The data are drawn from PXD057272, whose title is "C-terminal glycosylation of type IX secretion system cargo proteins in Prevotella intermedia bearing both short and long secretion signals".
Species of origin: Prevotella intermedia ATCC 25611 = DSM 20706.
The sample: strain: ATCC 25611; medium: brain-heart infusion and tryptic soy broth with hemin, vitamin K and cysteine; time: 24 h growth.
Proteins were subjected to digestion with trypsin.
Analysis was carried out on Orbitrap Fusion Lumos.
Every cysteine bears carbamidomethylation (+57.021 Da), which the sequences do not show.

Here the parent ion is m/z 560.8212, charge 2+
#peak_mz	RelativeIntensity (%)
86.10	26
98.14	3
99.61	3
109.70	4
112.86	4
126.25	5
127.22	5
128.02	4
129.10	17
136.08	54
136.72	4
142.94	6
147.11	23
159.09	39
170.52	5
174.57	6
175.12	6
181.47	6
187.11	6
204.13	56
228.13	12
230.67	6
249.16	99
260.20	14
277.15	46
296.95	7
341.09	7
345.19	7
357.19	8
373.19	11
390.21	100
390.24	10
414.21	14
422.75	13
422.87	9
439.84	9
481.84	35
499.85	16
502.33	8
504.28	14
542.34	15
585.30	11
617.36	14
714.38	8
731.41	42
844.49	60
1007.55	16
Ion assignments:
* 147.11 = y_1 +K
* 260.20 = y_2 +L
* 502.33 = y_4 +NK
* 617.36 = y_5 +D
* 731.41 = y_6 +N
* 844.49 = y_7 +I
* 422.75 = y_7++
* 1007.55 = y_8 +Y
* 277.15 = b_2 +LY
* 390.24 = b_3 +I
* 504.28 = b_4 +N
* 129.10 = y_1-H2O
* 714.38 = y_6-NH3
* 249.16 = a_2
* 228.13 = internal-IN
* 86.10 = immonium L/I
* 136.08 = immonium Y
Proposed peptide: LYINDNKLK
Certainty: 0.99
Cleavages seen: 7 of 8 | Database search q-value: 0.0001 | Stretches of unproven order: N6-K7